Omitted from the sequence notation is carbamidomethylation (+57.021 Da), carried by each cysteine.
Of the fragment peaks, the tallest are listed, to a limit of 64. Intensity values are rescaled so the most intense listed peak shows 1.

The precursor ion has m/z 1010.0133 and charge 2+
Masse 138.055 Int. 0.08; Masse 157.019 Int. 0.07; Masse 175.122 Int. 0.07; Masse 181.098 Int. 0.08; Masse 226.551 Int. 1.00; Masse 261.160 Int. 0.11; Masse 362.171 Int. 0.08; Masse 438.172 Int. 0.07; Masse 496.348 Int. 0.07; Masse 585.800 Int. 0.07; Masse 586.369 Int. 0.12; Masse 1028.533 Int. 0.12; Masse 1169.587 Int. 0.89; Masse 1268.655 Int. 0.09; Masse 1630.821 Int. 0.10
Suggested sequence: LFEPTYVPNEQDIVQAR
Chance of being right: 90%
Also possible: none found
Mods: none; Chemical formula: C91H139N23O29; Explained intensity: 45%; Cleavages seen: 5 of 16; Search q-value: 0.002; Residues the ladder does not order: L1-F2, E3-Y6, P8-D12, I13-A16
Fragment assignments: 1169.587 is y10; 586.369 is y5; 261.160 is b2; 1268.655 is y11; 362.171 is int PTY; 175.122 is y1

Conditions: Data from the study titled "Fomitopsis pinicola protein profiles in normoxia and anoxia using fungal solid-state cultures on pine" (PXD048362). The specimen is from Fomitopsis pinicola. Proteins were cut into peptides with trypsin. What were the spectra measured on? Orbitrap Exploris 480.